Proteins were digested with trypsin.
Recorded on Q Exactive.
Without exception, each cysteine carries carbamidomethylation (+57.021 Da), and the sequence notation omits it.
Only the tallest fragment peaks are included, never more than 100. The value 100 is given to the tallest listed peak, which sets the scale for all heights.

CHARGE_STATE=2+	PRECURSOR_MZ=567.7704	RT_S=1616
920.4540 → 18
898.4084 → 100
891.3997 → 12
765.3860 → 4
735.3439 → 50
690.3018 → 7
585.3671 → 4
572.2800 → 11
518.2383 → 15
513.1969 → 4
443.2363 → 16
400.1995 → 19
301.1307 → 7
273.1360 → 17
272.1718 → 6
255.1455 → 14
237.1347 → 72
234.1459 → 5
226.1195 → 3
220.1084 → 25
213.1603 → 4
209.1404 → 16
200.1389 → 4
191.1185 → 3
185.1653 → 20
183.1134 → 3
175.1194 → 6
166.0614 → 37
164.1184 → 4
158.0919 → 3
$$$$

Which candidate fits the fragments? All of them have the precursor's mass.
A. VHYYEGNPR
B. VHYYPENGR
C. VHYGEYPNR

VHYYEGNPR, choice A.

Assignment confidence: 0.99
Fragment matches: 158.0919 y1-NH3 | 175.1194 y1 | 209.1404 a2 | 237.1347 b2 | 255.1455 y2-NH3 | 272.1718 y2 | 273.1360 internal-HY-CO | 301.1307 internal-HY | 400.1995 b3 | 443.2363 y4 | 513.1969 internal-YYEG | 518.2383 y8²⁺ | 572.2800 y5 | 735.3439 y6 | 898.4084 y7